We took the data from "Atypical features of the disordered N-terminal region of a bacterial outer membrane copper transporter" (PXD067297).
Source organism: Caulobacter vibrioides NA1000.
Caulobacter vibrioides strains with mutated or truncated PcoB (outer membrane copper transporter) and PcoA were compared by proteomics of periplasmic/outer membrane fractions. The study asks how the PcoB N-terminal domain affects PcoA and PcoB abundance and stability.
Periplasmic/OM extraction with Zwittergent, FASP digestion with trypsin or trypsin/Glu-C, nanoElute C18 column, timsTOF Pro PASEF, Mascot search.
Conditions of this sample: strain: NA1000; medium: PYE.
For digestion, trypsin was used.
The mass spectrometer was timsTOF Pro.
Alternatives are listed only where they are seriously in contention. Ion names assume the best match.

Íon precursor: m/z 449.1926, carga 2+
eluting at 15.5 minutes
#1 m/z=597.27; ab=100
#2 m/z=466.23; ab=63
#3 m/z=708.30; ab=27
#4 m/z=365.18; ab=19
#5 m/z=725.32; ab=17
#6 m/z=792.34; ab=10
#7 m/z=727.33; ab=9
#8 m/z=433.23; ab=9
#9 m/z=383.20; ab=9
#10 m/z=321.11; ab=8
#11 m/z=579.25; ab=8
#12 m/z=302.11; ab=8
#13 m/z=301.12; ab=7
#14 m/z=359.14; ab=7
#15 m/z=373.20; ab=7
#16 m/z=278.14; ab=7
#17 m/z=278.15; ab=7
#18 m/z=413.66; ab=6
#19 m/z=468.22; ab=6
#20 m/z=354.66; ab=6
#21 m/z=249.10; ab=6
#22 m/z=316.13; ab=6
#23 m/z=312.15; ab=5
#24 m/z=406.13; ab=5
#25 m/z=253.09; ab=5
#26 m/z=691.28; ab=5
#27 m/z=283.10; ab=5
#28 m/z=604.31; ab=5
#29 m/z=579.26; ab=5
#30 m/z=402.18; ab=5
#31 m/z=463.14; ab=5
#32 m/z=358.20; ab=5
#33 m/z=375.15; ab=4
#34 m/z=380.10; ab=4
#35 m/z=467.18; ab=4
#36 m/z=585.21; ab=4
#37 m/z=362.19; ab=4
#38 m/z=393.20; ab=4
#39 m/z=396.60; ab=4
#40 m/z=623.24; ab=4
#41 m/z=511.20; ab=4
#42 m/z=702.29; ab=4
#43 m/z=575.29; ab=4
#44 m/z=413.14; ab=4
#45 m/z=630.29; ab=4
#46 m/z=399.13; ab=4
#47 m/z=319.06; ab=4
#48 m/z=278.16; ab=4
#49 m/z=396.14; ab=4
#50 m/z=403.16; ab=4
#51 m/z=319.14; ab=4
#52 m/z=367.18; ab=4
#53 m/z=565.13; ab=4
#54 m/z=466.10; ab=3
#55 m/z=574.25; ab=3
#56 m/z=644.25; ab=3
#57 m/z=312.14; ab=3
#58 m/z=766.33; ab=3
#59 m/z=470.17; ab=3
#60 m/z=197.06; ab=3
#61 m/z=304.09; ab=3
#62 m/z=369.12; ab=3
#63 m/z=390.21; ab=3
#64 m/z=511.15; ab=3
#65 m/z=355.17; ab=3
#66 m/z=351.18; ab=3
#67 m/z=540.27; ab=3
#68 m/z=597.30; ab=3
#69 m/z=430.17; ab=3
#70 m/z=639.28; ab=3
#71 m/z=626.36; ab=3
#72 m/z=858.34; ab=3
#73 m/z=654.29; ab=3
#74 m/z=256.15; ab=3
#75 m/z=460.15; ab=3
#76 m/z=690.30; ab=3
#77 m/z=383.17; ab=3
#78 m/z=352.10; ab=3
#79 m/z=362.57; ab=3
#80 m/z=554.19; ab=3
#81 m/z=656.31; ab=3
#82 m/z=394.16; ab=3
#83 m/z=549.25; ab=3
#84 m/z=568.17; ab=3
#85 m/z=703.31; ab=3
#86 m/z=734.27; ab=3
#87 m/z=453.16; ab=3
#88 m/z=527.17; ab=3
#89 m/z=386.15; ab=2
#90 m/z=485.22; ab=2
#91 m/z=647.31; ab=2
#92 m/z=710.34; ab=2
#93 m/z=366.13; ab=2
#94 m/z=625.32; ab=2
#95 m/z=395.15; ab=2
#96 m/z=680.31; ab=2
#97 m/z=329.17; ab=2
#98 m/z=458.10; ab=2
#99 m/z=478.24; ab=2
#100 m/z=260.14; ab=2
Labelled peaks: y2 (278.15), b3-H2O (283.10), b3 (301.12), y6-NH3^2 (354.66), y3 (365.18), y7-NH3^2 (383.17), y4 (466.23), y5-H2O (579.26), y5 (597.27), y6-NH3 (708.30), y6 (725.32)
Assignment: DGQMTSMK
Est. probability: 0.99
Mods: none; Molecular formula: C34H60N10O14S2; Mass error: -2.8 ppm; Bond coverage: 5 of 7; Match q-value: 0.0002; Precursor neutral mass: 896.371 Da